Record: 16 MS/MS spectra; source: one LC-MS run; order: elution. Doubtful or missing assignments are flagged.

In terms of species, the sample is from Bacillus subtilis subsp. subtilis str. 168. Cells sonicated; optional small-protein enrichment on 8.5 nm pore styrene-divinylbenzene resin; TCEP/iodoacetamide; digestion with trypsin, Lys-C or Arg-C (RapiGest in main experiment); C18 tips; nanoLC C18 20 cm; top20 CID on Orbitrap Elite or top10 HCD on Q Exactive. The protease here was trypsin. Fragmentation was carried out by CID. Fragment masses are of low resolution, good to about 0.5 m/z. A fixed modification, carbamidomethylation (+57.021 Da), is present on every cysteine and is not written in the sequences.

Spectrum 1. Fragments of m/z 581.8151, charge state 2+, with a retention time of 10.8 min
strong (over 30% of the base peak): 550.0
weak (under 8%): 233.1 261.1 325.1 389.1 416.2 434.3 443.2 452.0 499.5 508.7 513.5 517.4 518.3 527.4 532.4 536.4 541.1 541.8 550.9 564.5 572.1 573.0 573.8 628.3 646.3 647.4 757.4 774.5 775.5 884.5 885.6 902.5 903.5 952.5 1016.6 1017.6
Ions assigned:
774.5 y6
573.0 precursor-18^2
902.5 y7
452.0 y7^2
233.1 a2
389.1 b3
1016.6 b8
775.5 y6 M+1
1017.6 b8 M+1
Candidate: M(+15.99)IQQETRLK (99%)
Error: -1.7 ppm
Intensity explained: 20%
Organism: Bacillus subtilis
Residues the ladder does not order: M1-I2, Q4-L8

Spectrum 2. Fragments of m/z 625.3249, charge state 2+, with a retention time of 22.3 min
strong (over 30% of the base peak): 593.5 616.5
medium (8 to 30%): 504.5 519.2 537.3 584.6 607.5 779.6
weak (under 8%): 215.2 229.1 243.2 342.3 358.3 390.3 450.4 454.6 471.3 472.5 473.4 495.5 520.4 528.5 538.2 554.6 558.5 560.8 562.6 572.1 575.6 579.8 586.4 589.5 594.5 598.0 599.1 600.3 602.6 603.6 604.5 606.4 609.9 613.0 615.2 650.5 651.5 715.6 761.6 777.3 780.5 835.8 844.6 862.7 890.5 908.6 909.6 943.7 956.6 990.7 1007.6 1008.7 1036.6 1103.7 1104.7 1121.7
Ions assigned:
616.5 precursor-18^2
504.5 y8^2
537.3 y4
779.6 y6
650.5 y5
908.6 y7
1007.6 y8
600.3 b5
956.6 b8
342.3 b3
215.2 a2
780.5 y6 M+1
909.6 y7 M+1
538.2 y4 M+1
471.3 b4
651.5 y5 M+1
243.2 b2
890.5 y7-18
1008.7 y8 M+1
450.4 y3
Candidate: EIVEEISRM(+15.99)K (99%)
Error: -2.5 ppm
Intensity explained: 37%
Organism: Bacillus subtilis
Residues the ladder does not order: E1-I2, M9-K10

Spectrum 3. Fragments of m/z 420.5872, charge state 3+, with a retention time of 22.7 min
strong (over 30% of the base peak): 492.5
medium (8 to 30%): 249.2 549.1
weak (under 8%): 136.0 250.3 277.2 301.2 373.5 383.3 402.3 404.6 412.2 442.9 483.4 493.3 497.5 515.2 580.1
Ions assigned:
492.5 y9^2
249.2 a2 or y5-18^2
549.1 y10^2
277.2 b2
442.9 y8^2
483.4 y9-18^2
515.2 y5
Candidate: YIVNRVLTPGK (99%)
Error: +0.0 ppm
Intensity explained: 90%
Organism: Bacillus subtilis
Residues the ladder does not order: N4-V6, L7-K11

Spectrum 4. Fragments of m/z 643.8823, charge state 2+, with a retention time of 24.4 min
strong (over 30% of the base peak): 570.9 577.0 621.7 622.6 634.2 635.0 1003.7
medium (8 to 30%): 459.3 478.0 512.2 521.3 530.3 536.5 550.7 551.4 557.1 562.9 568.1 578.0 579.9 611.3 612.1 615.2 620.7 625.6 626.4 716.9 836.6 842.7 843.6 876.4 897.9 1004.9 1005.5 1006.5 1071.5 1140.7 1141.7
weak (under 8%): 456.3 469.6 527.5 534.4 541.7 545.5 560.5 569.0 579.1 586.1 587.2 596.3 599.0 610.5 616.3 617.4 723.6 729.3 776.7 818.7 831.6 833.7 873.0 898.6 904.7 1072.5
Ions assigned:
635.0 precursor-18^2
1003.7 b9
570.9 b10^2
1004.9 b9 M+1
550.7 y9^2
1140.7 b10
1141.7 b10 M+1
836.6 y7
723.6 y6
610.5 y5
833.7 b7
904.7 b8
Candidate: SVYTILRAVHK (99%)
Error: -0.5 ppm
Intensity explained: 26%
Organism: Bacillus subtilis
Residues the ladder does not order: S1-V2, Y3-T4

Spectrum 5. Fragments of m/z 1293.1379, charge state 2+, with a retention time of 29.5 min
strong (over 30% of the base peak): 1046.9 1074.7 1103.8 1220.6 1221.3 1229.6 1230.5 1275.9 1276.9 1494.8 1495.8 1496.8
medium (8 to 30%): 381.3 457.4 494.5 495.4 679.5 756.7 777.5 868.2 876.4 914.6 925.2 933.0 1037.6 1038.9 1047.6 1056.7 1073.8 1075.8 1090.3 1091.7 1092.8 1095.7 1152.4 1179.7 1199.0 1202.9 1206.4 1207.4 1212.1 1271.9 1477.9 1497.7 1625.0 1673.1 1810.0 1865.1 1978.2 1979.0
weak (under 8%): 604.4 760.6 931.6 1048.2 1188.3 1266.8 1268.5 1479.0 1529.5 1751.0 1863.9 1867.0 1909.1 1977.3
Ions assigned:
1494.8 b13
1046.9 b18^2 or y18-18^2
1074.7 y9-17
914.6 b8
1073.8 y9-18
494.5 y4
1075.8 y9-17 M+1
1091.7 y9
1477.9 b13-17
381.3 y3
777.5 b7
495.4 y4 M+1
1751.0 b15
760.6 b7-17
1479.0 b13-17 M+1
1977.3 b17
1863.9 b16
Candidate: RGMMTTVHSYTNDQQILDLPHK (90%)
Error: +3.3 ppm
Intensity explained: 29%
Organism: Bacillus subtilis
Residues the ladder does not order: R1-V7, S9-D13, P20-K22

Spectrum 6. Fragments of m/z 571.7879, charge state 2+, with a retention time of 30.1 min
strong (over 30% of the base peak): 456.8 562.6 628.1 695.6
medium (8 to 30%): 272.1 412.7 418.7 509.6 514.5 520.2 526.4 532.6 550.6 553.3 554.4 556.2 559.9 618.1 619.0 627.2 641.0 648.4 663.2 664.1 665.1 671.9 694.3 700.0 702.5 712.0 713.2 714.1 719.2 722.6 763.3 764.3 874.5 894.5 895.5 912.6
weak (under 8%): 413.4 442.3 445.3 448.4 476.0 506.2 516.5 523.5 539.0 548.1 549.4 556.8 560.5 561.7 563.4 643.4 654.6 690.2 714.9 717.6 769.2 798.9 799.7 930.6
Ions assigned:
456.8 y8^2
562.6 precursor-18^2
895.5 y8-17
702.5 y6
894.5 y8-18
912.6 y8
514.5 y9^2
445.3 y4
769.2 b7
Candidate: DDPLQEAVQK (95%)
Error: -0.2 ppm
Intensity explained: 25%
Organism: Bacillus subtilis
Residues the ladder does not order: P3-L4, Q5-E6, V8-K10

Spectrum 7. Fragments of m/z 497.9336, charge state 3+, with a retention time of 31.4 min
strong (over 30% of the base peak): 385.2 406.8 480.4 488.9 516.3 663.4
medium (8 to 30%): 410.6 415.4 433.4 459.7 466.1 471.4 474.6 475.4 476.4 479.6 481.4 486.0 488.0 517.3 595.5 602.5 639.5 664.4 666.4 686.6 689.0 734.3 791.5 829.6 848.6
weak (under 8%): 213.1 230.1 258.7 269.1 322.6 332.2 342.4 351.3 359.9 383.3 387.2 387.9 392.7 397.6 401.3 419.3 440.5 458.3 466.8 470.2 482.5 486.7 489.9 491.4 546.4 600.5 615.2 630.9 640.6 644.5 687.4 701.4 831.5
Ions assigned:
516.3 y4
663.4 y5
488.9 b8^2
517.3 y4 M+1
415.4 b7^2
689.0 b11^2
459.7 b11^3
664.4 y5 M+1
848.6 y7
829.6 b7
791.5 y6
644.5 b5
701.4 b6
419.3 y3
351.3 b6^2
Candidate: RKPDFGQFPRFP (99%)
Error: +0.5 ppm
Intensity explained: 39%
Organism: Bacillus subtilis
Residues the ladder does not order: R1-F5, R10-F11

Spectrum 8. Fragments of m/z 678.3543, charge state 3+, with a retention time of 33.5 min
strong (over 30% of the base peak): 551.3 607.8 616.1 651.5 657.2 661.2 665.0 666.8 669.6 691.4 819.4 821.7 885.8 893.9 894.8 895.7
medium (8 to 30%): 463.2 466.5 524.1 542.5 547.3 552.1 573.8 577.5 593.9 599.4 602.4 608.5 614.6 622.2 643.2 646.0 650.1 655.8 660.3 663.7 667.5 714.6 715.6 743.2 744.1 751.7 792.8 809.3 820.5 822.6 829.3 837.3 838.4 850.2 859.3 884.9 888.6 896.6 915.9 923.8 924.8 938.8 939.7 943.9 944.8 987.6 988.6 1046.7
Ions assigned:
893.9 y16^2 or b16^2
691.4 y6
607.8 b11^2
819.4 y7
551.3 b10^2
820.5 y7 M+1
943.9 b17^2 or y17^2
987.6 b9
829.3 b15^2
988.6 b9 M+1
524.1 y9^2
463.2 y4
751.7 y13^2
Candidate: M(+15.99)VDGIRSLVNLQNNSQTK (99%)
Error: +1.9 ppm
Intensity explained: 21%
Organism: Bacillus subtilis
Residues the ladder does not order: M1-I5, R6-V9, Q16-K18

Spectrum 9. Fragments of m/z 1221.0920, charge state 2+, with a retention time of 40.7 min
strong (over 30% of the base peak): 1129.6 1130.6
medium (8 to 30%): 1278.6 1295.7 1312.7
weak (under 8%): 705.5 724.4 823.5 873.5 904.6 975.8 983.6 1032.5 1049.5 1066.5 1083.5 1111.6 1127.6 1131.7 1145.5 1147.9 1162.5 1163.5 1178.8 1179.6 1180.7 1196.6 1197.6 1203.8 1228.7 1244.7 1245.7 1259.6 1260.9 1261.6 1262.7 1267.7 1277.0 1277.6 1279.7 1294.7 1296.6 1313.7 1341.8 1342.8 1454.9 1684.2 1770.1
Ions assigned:
1129.6 y11
1130.6 y11 M+1
1295.7 b13-17
1312.7 b13
1313.7 b13 M+1
1294.7 b13-18
1296.6 b13-17 M+1
1341.8 y13
1196.6 b12-17
1111.6 y11-18
904.6 y8
1197.6 b12-17 M+1
1454.9 y14
1342.8 y13 M+1
1032.5 y10
Candidate: ANNNSGNSNNLLVPGAAQAIDQMK (90%)
Error: -2.9 ppm
Intensity explained: 71%
Organism: Bacillus subtilis
Residues the ladder does not order: A1-N10, L12-V13, G15-A16, A17-K24

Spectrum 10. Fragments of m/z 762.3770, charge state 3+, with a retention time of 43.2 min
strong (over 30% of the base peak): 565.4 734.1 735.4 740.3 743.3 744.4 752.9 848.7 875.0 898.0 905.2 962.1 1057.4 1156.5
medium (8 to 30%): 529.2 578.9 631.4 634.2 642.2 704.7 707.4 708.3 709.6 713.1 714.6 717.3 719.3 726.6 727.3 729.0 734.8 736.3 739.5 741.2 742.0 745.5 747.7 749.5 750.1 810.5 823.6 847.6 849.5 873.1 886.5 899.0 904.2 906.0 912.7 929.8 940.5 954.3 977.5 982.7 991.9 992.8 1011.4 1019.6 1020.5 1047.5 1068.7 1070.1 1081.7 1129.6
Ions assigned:
565.4 y11^2
1156.5 b11
1057.4 b10
1129.6 y11
634.2 y5
1070.1 b21^2
940.5 b19^2
578.9 b11^2
Candidate: ANQNSSNDLLVPGAAQAIDQMK (60%)

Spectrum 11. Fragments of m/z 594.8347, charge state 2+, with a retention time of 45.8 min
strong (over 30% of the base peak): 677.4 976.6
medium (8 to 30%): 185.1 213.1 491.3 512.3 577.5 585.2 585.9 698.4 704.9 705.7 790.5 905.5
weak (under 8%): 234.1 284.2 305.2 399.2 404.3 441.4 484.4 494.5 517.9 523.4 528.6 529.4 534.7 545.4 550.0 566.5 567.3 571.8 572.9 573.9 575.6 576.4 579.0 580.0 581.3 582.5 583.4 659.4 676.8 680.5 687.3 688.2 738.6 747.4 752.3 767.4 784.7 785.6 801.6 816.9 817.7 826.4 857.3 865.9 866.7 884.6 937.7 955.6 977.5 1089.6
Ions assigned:
976.6 y9
677.4 y6
905.5 y8
491.3 y5
512.3 b5
698.4 b6
790.5 y7
213.1 b2
585.9 precursor-18^2
185.1 a2
399.2 b4
785.6 b7
545.4 y10^2
484.4 a5
1089.6 y10
305.2 y3
977.5 y9 M+1
884.6 b8
234.1 y2
404.3 y4
284.2 b3
680.5 b6-18
955.6 b9
767.4 b7-18
659.4 y6-18
Candidate: VLADLWSVASK (99%)
Error: -0.1 ppm
Intensity explained: 67%
Organism: Bacillus subtilis
Residues the ladder does not order: S10-K11

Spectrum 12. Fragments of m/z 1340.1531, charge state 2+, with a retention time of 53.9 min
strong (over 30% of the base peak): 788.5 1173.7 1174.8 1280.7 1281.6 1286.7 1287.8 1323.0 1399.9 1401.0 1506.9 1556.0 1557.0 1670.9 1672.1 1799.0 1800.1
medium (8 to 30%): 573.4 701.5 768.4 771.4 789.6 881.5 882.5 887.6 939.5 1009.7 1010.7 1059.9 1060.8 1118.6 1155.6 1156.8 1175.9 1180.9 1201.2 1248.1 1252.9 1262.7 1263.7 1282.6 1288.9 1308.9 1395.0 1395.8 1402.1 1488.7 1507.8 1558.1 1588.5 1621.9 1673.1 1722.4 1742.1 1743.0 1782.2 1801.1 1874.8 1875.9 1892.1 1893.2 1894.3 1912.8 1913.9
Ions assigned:
1399.9 y14
1401.0 y14 M+1
1173.7 y12
1286.7 y13
788.5 y8
1287.8 y13 M+1
1556.0 y16
1280.7 b13
1670.9 y17
1557.0 y16 M+1
1799.0 y19
1506.9 b15
789.6 y8 M+1
1009.7 b10
881.5 b8
1507.8 b15 M+1
701.5 y7
887.6 y9
768.4 b7
1892.1 b19
1262.7 b13-18
771.4 y8-17
573.4 y5
882.5 b8 M+1
1742.1 y18
1156.8 y12-17
1155.6 y12-18
Candidate: DAAYAM(+15.99)ELGADGVLLNTAVSGADDPVK (90%)
Error: +6.4 ppm
Intensity explained: 51%
Organism: Bacillus subtilis
Residues the ladder does not order: D1-E7, G12-V13, N16-A18, G21-A22, D23-K27

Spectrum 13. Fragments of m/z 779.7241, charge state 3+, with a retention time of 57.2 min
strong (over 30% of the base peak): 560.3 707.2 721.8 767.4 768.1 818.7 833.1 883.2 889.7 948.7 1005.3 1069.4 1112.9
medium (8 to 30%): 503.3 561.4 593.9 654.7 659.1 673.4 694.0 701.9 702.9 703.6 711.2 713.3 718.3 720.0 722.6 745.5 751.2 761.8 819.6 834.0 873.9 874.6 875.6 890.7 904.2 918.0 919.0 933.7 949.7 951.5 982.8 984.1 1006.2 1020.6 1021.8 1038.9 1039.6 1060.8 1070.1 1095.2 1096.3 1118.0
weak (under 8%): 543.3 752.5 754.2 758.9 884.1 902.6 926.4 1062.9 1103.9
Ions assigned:
948.7 y16^2
833.1 b14^2
560.3 y5
889.7 b15^2
1005.3 y17^2
883.2 y15^2
818.7 y14^2
1112.9 y19^2
767.4 b13-18^2
1069.4 y18^2
918.0 b16^2
593.9 b10^2
673.4 y6
1038.9 b18^2
503.3 y4
982.8 b17^2
1020.6 y9
561.4 y5 M+1
654.7 y11^2
933.7 y8
902.6 b8
543.3 y5-17
Candidate: ISQLMEAEQRMSM(+15.99)LIGELNK (95%)
Error: -1.4 ppm
Intensity explained: 62%
Organism: Bacillus subtilis
Residues the ladder does not order: A7-E8, M13-L14, N19-K20

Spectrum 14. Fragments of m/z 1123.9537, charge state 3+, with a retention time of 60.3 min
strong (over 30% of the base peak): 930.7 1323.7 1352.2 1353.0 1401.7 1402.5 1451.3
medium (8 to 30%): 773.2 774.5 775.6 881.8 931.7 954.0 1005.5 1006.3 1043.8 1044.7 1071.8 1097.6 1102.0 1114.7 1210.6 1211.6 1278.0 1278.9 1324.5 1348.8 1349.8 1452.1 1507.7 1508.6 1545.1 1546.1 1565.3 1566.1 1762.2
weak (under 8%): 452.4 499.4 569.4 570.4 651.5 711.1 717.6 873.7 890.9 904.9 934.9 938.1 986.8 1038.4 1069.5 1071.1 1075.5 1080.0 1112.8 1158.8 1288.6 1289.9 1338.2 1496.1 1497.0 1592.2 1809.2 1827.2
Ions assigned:
1352.2 y26^2
1401.7 y27^2
1323.7 y25^2
930.7 y9
1451.3 y28^2
774.5 y7
1043.8 y10
1565.3 y30^2
1545.1 y15
931.7 y9 M+1
773.2 y15^2
1278.0 y12
1546.1 y15 M+1
1114.7 y11
1507.7 y29^2
1210.6 y23^2
1005.5 y29^3 or b10-17
1348.8 y13
1278.9 y12 M+1
881.8 y17^2
775.6 y7 M+1
1044.7 y10 M+1
1762.2 y17
938.1 y18^2
873.7 y8
1496.1 b14
569.4 b5
499.4 y4
1592.2 b15-17
651.5 b6-17
1497.0 b14 M+1
717.6 y6
934.9 y27^3
452.4 b4-18
1289.9 b25-18^2
Candidate: QIDLVVGPEARGFIIGCPVAYALGVGFAPVRK (99%)
Error: -1.1 ppm
Intensity explained: 67%
Organism: Bacillus subtilis
Residues the ladder does not order: Q1-I2, P8-E9, A10-I14, G16-C17, P18-V19, F27-A28, P29-K32

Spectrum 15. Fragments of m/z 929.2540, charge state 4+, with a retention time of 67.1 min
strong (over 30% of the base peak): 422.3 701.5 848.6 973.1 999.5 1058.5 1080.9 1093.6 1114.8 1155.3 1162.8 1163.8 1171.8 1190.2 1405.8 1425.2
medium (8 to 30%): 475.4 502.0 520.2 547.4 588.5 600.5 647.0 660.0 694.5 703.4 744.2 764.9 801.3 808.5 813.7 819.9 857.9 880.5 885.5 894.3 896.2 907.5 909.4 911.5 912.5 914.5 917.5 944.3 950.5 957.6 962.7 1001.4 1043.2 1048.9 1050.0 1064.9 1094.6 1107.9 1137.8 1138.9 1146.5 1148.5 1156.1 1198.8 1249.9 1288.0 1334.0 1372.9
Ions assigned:
1171.8 b24^2
1093.6 b10
1162.8 y10
1114.8 b23^2
1155.3 y22^2
701.5 y6
848.6 y7
1405.8 b14
973.1 b20^2
1163.8 y10 M+1
1058.5 b22^2 or y31^3
660.0 b13^2
588.5 y5
1198.8 y23^2
808.5 b16^2
962.7 b9
1372.9 y12
475.4 y4
1094.6 b10 M+1
1334.0 b27^2
703.4 b14^2
547.4 b10^2
880.5 b18^2
744.2 y13^2
Candidate: LEELGVHAIMPGASPIGSGQGILNPLNLSFIIEQAK (99%)
Error: +0.2 ppm
Intensity explained: 48%
Organism: Bacillus subtilis
Residues the ladder does not order: L1-I9, P11-A13, P15-I16, G17-S18, G19-Q20, G21-L23, P25-L26, L28-S29, E33-K36

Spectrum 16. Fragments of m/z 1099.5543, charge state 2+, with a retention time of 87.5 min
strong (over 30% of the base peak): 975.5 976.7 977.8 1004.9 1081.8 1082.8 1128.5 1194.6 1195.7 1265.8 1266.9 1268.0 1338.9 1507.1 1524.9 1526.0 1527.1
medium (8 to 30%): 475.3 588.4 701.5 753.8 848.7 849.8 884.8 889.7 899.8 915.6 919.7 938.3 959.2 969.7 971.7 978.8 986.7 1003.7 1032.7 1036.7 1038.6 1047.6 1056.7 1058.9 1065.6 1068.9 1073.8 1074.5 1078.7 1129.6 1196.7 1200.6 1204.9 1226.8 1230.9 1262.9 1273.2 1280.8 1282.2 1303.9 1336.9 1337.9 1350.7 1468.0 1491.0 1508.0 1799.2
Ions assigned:
1194.6 y12
976.7 y10
1265.8 y13
1195.7 y12 M+1
1266.9 y13 M+1
977.8 y10 M+1
1524.9 y16
899.8 y18^2
701.5 y7
848.7 y8
1336.9 y14
915.6 b9-18
986.7 b10-18
475.3 y5
1468.0 y15
1350.7 b14
919.7 y9
849.8 y8 M+1
588.4 y6
Candidate: VSTICIGMAASMGAFLLAAGEK (99%)
Error: -0.2 ppm
Intensity explained: 40%
Organism: Bacillus subtilis
Residues the ladder does not order: V1-I4, C5-I6, S11-M12, A18-K22